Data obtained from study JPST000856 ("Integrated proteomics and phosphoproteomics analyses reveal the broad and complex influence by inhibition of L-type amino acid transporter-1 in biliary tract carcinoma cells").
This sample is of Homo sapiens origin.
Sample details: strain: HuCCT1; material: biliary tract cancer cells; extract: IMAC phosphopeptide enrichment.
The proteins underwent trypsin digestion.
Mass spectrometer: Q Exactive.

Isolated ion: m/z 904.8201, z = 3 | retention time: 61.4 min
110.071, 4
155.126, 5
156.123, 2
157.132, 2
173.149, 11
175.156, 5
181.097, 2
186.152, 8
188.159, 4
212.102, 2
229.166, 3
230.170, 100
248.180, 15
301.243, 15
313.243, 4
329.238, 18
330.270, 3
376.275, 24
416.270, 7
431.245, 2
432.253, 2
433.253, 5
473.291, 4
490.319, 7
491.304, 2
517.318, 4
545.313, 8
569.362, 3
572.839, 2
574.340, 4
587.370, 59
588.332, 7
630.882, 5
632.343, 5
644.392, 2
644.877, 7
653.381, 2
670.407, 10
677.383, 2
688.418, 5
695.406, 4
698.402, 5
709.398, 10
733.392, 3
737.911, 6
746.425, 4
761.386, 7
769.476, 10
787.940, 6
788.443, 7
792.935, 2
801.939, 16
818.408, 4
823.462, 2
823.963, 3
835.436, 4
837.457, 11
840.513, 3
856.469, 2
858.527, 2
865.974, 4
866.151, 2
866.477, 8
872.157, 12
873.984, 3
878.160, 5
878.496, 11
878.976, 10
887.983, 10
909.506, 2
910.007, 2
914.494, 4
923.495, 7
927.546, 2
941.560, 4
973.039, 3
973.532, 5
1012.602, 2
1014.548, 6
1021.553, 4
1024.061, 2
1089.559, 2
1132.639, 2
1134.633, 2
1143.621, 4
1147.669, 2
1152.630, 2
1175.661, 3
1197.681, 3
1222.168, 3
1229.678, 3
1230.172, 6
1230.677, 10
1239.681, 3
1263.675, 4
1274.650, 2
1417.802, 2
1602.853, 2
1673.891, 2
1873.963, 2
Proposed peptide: (+229.16)-VSESEGK(+229.16)LEGQATAVT(+79.97)PNK(+229.16) - 0.50 or (+229.16)-VSESEGK(+229.16)LEGQAT(+79.97)AVTPNK(+229.16) - 0.45
Same sequence; the site is what is uncertain.
From protein: Oxysterol-binding protein-related protein 11 (OSBPL11, Q9BXB4)
Protein positions: 12-30
Neutral mass: 2711.438 Da
Labelled peaks for the first candidate: y1 = 376.275 | y2 = 490.319 | y3 = 587.370 | b1 = 329.238 | b2 = 416.270 | b3 = 545.313 | b4 = 632.343 | b5 = 761.386 | b6 = 818.408 | b7 = 1175.661 | b7++ = 588.332 | b8++ = 644.877 | b9 = 1417.802 | b9++ = 709.398 | b10++ = 737.911 | b11++ = 801.939 | b12 = 1673.891 | b12++ = 837.457 | b13++ = 887.983 | b14++ = 923.495 | b15++ = 973.039 | y2-NH3 = 473.291 | y3-H2O = 569.362 | y4-H3PO4 = 670.407 | y5-H3PO4 = 769.476 | y6-H3PO4 = 840.513 | y7-H3PO4 = 941.560 | y8-H3PO4 = 1012.602 | y10-H3PO4 = 1197.681 | y14-H3PO4++ = 927.546 | y18-H3PO4++ = 1143.621 | b11-H2O++ = 792.935 | b13-H2O++ = 878.976 | b14-H2O++ = 914.494 | b16-H3PO4++ = 1014.548 | a1 = 301.243 | a3 = 517.318 | a5 = 733.392 | a7 = 1147.669 | parent-H3PO4+++ = 872.157 | internal-PN = 212.102 | intact tag = 230.170 | b15++ isotope = 973.532